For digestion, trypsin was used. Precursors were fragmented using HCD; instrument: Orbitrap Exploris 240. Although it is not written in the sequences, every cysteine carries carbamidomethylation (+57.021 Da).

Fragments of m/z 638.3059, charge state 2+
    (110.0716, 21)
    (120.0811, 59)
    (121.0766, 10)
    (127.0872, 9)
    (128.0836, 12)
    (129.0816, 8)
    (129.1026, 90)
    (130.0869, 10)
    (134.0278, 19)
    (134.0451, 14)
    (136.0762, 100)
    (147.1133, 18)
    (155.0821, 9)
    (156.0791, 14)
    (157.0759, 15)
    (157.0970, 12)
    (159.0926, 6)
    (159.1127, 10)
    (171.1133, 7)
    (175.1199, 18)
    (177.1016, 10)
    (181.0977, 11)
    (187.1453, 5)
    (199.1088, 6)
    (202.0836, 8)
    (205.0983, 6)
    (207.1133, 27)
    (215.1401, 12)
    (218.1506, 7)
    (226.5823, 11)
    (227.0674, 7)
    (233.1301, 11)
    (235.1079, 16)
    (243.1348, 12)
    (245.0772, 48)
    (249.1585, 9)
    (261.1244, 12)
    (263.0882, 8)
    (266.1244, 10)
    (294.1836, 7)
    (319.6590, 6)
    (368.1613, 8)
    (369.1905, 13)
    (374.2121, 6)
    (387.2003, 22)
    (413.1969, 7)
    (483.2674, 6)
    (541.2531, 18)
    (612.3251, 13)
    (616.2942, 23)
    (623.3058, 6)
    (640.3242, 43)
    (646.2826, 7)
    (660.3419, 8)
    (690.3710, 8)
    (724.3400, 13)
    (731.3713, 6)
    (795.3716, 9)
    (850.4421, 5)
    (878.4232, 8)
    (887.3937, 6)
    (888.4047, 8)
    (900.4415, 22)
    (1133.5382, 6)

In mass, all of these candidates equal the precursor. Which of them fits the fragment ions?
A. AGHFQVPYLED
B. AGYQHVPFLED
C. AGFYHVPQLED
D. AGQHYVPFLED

AGHFQVPYLED, candidate A. b and y ions that find a matching peak: 8 for A, 3 for B, 3 for C and 3 for D.

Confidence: 0.99
Explained peaks: 110.0716 (immonium H) | 120.0811 (immonium F) | 134.0451 (y1) | 136.0762 (immonium Y) | 245.0772 (y2-H2O) | 263.0882 (y2) | 266.1244 (b3) | 369.1905 (b7^2+) | 413.1969 (b4) | 541.2531 (b5) | 612.3251 (a6) | 623.3058 (b6-NH3) | 640.3242 (b6) | 900.4415 (b8)